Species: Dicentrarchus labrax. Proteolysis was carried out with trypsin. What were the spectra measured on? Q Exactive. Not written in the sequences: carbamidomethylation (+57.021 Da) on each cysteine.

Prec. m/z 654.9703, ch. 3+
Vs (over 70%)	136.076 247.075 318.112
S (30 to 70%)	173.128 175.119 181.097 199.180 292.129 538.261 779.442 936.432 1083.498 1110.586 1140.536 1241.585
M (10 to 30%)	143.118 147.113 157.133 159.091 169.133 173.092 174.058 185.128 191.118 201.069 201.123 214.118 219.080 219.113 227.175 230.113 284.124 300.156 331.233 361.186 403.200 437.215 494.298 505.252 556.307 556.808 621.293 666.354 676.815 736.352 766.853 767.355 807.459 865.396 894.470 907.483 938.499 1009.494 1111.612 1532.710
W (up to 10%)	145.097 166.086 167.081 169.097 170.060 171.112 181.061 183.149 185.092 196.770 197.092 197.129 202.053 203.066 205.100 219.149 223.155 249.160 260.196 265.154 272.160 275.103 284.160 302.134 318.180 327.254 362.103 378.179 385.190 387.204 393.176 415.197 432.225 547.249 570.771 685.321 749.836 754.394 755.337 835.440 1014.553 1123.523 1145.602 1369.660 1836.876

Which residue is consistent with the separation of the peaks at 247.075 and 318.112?
Gap of 71.037 observed, consistent with residue mass 71.037 for alanine (A).

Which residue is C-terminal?
Arginine (R).

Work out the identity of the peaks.
136.076 imm(Y)
157.133 AI-CO internal
175.119 y1
185.128 AI internal
219.080 a2
219.113 y3 2+
230.113 QT internal
247.075 b2
292.129 YQ internal
300.156 DAI internal
318.112 b3
362.103 MDD internal
393.176 YQT internal
437.215 y3
505.252 y8 2+
538.261 y4
570.771 y9 2+
621.293 y10 2+
666.354 y5
676.815 y11-NH3 2+
685.321 y11 2+
755.337 b13-NH3 2+
766.853 y12 2+
767.355 y12 2+ iso1
779.442 y6
894.470 y7
1009.494 y8
1140.536 y9
1241.585 y10
1532.710 y12

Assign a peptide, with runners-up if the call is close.
MDAIYQTMDDLKTFDR
ID confidence: 0.99
Another precursor seems to contribute: TVTAMDVVYALK, charge 2, m/z 655.86; its peaks: y1 147.113, b2 201.123, y2 260.196, y3 331.233, y4 494.298, y7 807.459, y8 938.499, y10 1110.586